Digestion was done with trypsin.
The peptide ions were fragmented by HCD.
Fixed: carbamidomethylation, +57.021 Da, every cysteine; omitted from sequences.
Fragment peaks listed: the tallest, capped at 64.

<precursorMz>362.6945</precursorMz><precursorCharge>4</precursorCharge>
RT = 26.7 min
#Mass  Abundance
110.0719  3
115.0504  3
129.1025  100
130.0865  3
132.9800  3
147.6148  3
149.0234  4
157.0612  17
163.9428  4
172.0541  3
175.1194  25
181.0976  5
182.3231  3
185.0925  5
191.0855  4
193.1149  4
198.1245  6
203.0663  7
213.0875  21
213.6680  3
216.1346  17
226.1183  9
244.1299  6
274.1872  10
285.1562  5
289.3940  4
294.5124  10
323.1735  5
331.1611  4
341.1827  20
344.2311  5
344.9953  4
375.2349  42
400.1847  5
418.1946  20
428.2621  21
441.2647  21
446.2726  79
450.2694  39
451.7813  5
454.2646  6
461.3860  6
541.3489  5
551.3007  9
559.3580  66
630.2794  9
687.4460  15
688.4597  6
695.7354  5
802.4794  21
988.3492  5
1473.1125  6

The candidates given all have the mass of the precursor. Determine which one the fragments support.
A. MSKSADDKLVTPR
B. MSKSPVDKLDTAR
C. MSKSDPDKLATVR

C; MSKSDPDKLATVR.

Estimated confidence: almost certain
Annotated peaks:
| m/z | ion |
|---|---|
| 446.2726 | y4 |
| 559.3580 | y5 |
| 375.2349 | y3 |
| 450.2694 | y8++ |
| 175.1194 | y1 |
| 441.2647 | y8-H2O++ |
| 428.2621 | y4-H2O |
| 802.4794 | y7 |
| 213.0875 | internal DP |
| 341.1827 | internal PDK |
| 418.1946 | internal SKSD |
| 216.1346 | internal SK |
| 687.4460 | y6 |
| 274.1872 | y2 |
| 551.3007 | y10++ |
| 203.0663 | internal SD |
| 454.2646 | internal PDKL |
| 198.1245 | internal SK-H2O |
| 244.1299 | internal DK |
| 185.0925 | internal DP-CO |
| 541.3489 | y5-H2O |
| 344.2311 | y6++ |
| 331.1611 | internal KSD |
| 191.0855 | a2 |